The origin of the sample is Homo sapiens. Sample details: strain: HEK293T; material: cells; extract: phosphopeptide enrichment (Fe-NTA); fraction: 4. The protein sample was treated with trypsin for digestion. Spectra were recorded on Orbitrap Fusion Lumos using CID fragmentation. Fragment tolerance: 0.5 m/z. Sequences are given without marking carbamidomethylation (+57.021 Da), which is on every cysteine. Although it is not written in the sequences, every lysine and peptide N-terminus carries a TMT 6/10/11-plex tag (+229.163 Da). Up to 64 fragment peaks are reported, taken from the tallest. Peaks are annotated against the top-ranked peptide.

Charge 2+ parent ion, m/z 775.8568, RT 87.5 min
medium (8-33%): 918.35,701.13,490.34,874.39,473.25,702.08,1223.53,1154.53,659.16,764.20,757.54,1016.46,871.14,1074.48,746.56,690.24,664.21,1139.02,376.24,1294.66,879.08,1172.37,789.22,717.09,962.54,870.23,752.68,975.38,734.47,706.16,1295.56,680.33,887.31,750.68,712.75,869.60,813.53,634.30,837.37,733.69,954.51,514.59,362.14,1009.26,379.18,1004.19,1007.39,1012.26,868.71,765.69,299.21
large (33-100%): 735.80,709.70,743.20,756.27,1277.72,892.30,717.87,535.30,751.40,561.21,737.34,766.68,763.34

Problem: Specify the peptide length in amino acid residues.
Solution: It contains 11 residues.

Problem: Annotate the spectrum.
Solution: 379.18 is y(3)+ +FGR; 535.30 is y(5)+ +GV; 664.21 is y(6)+ +E; 763.34 is y(7)+ +V; 892.30 is y(8)+ +E; 1007.39 is y(9)+ +D; 1154.53 is y(10)+ +F; 659.16 is b(3)+ +S(+79.97)FD; 887.31 is b(5)+ +EV; 1016.46 is b(6)+ +E; 1172.37 is b(8)+ +GV; 362.14 is y(3)-NH3+; 874.39 is y(8)-H2O+; 561.21 is b(3)-H3PO4+; 690.24 is b(4)-H3PO4+; 789.22 is b(5)-H3PO4+; 918.35 is b(6)-H3PO4+; 975.38 is b(7)-H3PO4+; 1074.48 is b(8)-H3PO4+; 766.68 is precursor-H2O++; 764.20 is y(7)+ isotope

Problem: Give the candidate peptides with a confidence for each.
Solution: S(+79.97)FDEVEGVFGR
P(correct): 99%

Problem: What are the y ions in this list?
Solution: y3, y5, y6, y7, y8, y9 and y10.

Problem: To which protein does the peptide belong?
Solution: GRB10-interacting GYF protein 2 (GIGYF2, Q6Y7W6), residues 139 to 149.

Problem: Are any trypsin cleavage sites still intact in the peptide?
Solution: None were missed.